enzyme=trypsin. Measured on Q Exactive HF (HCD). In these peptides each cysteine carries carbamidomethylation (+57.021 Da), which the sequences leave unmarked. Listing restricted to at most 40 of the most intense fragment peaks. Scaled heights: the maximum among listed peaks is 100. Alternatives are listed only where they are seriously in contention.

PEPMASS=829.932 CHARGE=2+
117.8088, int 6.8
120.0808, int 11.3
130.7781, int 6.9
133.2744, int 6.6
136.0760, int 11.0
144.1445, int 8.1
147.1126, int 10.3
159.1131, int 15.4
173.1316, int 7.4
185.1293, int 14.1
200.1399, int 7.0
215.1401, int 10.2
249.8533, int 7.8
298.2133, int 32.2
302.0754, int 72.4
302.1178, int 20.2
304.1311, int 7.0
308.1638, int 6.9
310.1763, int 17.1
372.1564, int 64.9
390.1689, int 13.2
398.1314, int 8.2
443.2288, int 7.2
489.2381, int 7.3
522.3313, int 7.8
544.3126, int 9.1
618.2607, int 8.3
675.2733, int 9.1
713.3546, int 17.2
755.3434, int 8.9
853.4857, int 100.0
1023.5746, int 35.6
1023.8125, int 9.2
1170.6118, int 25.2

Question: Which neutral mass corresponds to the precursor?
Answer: The m/z less the proton mass (1.00728), all multiplied by 2, is 1657.849 Da.

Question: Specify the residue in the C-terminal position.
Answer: The residue is lysine (K).

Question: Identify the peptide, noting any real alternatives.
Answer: ELM[Oxidation]VM[Oxidation]GIPSFIVYK
Confidence in the match: firm, 99%
Other contenders: none

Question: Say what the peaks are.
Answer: 120.0808 [imm(F)] | 136.0760 [imm(Y)] | 147.1126 [y1] | 215.1401 [a2] | 304.1311 [int(VM[Oxidation]G)] | 310.1763 [y2] | 372.1564 [b3-H2O] | 390.1689 [b3] | 489.2381 [b4] | 522.3313 [y4] | 544.3126 [int(PSFIV)] | 618.2607 [b5-H2O] | 675.2733 [b6-H2O] | 853.4857 [y7] | 1023.5746 [y9] | 1170.6118 [y10]

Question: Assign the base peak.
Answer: The ion observed at m/z 853.4857 is y7. It represents the last 7 residues (PSFIVYK), charge 1+.

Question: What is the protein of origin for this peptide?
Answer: Thiol reductase thioredoxin (BSQ49_07955, A0A3Q8CDR0, Liquorilactobacillus hordei), residues 66 to 79.